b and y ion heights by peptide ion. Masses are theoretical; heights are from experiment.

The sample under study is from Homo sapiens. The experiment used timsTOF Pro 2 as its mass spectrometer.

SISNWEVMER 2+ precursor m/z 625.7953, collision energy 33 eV
[663.313, 1.000] y5
[963.435, 0.475] y7
[588.278, 0.369] b5
[1050.467, 0.369] y8
[534.270, 0.324] y4
[947.429, 0.303] b8
[816.389, 0.254] b7
[435.202, 0.209] y3
[849.392, 0.168] y6

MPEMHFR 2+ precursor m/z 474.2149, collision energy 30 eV
[816.382, 1.000] y6
[590.287, 0.767] y4
[719.329, 0.684] y5
[459.246, 0.555] y3
[322.187, 0.360] y2
[358.143, 0.201] b3

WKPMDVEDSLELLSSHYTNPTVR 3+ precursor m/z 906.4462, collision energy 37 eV
[1202.078, 1.000] y21^2
[537.770, 0.616] y9^2
[886.413, 0.508] b7
[1088.032, 0.496] y19^2
[850.442, 0.415] y7
[694.370, 0.384] y12^2
[472.288, 0.380] y4
[1161.565, 0.345] y10
[315.182, 0.322] b2
[1153.552, 0.318] y20^2
[375.235, 0.310] y3
[987.501, 0.295] y8
[687.378, 0.240] y6
[1274.649, 0.240] y11
[1030.518, 0.089] y18^2

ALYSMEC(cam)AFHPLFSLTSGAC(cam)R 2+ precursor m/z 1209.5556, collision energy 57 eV
[550.240, 1.000] y5
[651.288, 0.927] y6
[463.208, 0.524] y4
[851.404, 0.442] y8
[764.372, 0.437] y7
[1208.609, 0.432] y11
[566.264, 0.427] b5
[926.375, 0.369] b8
[348.192, 0.345] b3
[1210.502, 0.330] b10
[1345.668, 0.330] y12
[435.224, 0.320] b4
[1111.556, 0.281] y10
[695.307, 0.233] b6

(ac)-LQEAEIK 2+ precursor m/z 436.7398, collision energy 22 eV
[589.319, 1.000] y5
[460.277, 0.356] y4
[389.239, 0.313] y3
[284.160, 0.258] b2
[260.197, 0.251] y2
[413.203, 0.251] b3
[726.367, 0.209] b6
[484.240, 0.192] b4
[613.283, 0.131] b5

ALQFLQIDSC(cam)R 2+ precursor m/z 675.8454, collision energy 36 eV
[313.187, 1.000] b3
[422.182, 0.944] y3
[1038.504, 0.944] y8
[537.209, 0.925] y4
[891.435, 0.888] y7
[778.351, 0.706] y6
[650.293, 0.663] y5
[460.255, 0.513] b4
[335.150, 0.506] y2
[1166.562, 0.450] y9
[573.340, 0.337] b5
[701.398, 0.200] b6
[1016.541, 0.150] b9

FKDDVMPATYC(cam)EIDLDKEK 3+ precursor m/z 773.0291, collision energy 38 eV
[791.377, 1.000] y13^2
[736.333, 0.633] b6
[575.276, 0.546] y9^2
[707.332, 0.523] y11^2
[519.277, 0.462] y4
[860.472, 0.454] y7
[1021.458, 0.378] y17^2
[747.388, 0.363] y6
[904.423, 0.346] b8
[632.361, 0.309] y5
[906.431, 0.304] y15^2
[1005.471, 0.233] b9
[1021.466, 0.220] b17^2
[374.198, 0.219] y6^2
[656.808, 0.219] y10^2
[963.945, 0.219] y16^2
[506.225, 0.218] b4
[276.155, 0.206] y2
[368.670, 0.191] b6^2
[605.293, 0.189] b5
[856.897, 0.188] y14^2
[1312.609, 0.185] y10
[404.250, 0.181] y3
[1085.987, 0.175] b18^2
[1149.546, 0.172] y9
[276.171, 0.145] b2
[989.515, 0.141] y8
[584.771, 0.139] b10^2
[1413.657, 0.132] y11
[417.197, 0.124] b7^2
[729.307, 0.124] b12^2
[742.851, 0.124] y12^2
[1168.534, 0.121] b10
[391.198, 0.117] b3
[1328.565, 0.110] b11
[1085.506, 0.108] y18^2
[1484.694, 0.102] y12
[833.386, 0.083] b7
[1581.746, 0.034] y13
[495.261, 0.016] y8^2

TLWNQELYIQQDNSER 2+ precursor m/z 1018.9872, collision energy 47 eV
[643.320, 1.000] b5
[748.322, 0.884] y6
[1265.612, 0.808] y10
[885.446, 0.767] b7
[772.362, 0.644] b6
[505.237, 0.637] y4
[401.218, 0.548] b3
[876.381, 0.514] y7
[1152.528, 0.507] y9
[989.465, 0.445] y8
[1048.510, 0.363] b8
[1289.652, 0.137] b10
[1522.713, 0.062] y12